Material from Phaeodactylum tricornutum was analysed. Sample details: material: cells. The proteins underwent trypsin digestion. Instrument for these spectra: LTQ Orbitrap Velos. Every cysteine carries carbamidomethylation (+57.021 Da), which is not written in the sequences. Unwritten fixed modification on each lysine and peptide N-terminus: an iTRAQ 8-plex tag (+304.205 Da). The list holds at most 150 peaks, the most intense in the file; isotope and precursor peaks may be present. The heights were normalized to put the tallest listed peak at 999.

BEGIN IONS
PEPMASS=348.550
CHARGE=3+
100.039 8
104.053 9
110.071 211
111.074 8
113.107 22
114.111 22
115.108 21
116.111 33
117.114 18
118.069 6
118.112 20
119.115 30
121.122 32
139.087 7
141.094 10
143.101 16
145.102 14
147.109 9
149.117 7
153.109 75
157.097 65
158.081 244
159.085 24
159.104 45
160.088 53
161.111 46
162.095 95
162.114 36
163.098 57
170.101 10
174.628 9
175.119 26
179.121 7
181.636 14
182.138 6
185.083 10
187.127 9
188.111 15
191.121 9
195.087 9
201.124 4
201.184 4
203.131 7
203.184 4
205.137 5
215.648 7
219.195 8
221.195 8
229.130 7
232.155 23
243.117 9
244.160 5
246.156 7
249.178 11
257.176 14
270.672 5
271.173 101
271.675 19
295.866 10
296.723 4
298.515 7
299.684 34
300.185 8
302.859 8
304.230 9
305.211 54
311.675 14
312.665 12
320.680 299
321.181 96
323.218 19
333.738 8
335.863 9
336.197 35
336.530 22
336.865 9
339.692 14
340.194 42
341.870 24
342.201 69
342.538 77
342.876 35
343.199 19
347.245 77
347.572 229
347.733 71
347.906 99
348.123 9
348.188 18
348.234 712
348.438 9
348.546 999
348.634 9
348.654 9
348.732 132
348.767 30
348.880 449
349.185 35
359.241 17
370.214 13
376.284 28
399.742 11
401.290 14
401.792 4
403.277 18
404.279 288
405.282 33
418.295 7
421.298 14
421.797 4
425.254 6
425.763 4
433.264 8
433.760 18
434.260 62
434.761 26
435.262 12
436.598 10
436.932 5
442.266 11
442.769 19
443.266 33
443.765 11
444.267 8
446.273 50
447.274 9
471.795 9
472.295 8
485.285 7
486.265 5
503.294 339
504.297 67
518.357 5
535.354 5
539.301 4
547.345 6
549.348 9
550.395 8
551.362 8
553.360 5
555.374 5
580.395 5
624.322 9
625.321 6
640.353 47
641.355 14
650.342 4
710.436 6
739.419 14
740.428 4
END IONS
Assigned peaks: 175.119 -> y1 +R, 246.156 -> y2 +A, 359.241 -> y3 +L, 446.273 -> y4 +S, 503.294 -> y5 +G, 640.353 -> y6 +H, 320.680 -> y6²⁺, 404.279 -> b1 +V, 271.173 -> b2²⁺ +H, 299.684 -> b3²⁺ +G, 343.199 -> b4²⁺ +S, 399.742 -> b5²⁺ +L, 229.130 -> y2-NH3, 485.285 -> y5-H2O, 486.265 -> y5-NH3, 311.675 -> y6-H2O²⁺, 376.284 -> a1, 348.546 -> precursor³⁺, 195.087 -> HG internal, 201.124 -> SL internal, 110.071 -> immonium H, 305.211 -> whole tag, 113.107 -> reporter ion, 114.111 -> reporter ion, 115.108 -> reporter ion, 116.111 -> reporter ion, 117.114 -> reporter ion, 118.112 -> reporter ion, 119.115 -> reporter ion, 121.122 -> reporter ion, 111.074 -> immonium H M+1, 271.675 -> b2²⁺ M+1, 300.185 -> b3²⁺ M+1, 321.181 -> y6²⁺ M+1, 405.282 -> b1 M+1, 447.274 -> y4 M+1, 504.297 -> y5 M+1, 641.355 -> y6 M+1
Suggested sequence: VHGSLAR
Estimated confidence: probable, 90%
Chemical formula: C38[13C]7H78N15[15N]O12; Theoretical neutral mass: 1042.6190 Da; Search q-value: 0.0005; From protein: 40S ribosomal protein S30 (PTTT1_LOCUS46847, A0A8J9SGA7); Protein's organism: Phaeodactylum tricornutum; Precursor neutral mass: 1042.628 Da